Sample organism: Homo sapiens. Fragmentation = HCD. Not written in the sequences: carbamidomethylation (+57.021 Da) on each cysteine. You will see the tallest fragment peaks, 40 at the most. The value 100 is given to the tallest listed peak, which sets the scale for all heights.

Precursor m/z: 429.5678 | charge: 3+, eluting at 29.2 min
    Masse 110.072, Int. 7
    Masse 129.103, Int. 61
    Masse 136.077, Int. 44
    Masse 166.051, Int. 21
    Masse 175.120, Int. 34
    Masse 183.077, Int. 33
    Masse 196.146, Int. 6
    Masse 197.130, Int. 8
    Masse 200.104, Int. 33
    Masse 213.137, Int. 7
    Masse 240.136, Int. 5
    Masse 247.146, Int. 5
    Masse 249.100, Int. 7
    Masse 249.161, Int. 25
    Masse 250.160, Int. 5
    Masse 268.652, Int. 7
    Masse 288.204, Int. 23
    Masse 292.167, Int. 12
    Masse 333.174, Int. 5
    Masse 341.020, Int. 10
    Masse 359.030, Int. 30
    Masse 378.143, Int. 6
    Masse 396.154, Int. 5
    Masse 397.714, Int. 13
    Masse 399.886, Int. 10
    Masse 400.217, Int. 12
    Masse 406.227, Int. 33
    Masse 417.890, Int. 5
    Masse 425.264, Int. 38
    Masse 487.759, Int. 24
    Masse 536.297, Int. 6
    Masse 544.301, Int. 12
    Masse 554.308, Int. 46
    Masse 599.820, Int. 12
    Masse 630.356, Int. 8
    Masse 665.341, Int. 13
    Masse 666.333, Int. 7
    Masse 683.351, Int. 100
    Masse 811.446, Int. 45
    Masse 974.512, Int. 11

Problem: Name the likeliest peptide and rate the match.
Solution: AQLYKEEHLR
Conf.: firm

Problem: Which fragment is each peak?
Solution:
683.351 → y5
554.308 → y4
811.446 → y6
136.077 → imm Y
425.264 → y3
175.120 → y1
200.104 → b2
406.227 → y6++
183.077 → b2-NH3
487.759 → y7++
288.204 → y2
397.714 → y6-NH3++
665.341 → y5-H2O
292.167 → internal-YK
544.301 → y8++
599.820 → y9-NH3++
974.512 → y7
110.072 → imm H
268.652 → y4-H2O++
213.137 → y3++
536.297 → y4-H2O
378.143 → internal-EEH-H2O
396.154 → internal-EEH
333.174 → y5-H2O++

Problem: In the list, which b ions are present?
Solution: b2.

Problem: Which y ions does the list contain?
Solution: y1, y2, y3, y4, y5, y6, y7 and y8.

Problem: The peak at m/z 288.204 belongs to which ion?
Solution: Ion y2 is the peak at m/z 288.204: the last 2 residues (LR), charge 1+.

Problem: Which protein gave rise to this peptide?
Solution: Exocyst complex component 3 (EXOC3, O60645), residues 469 to 478.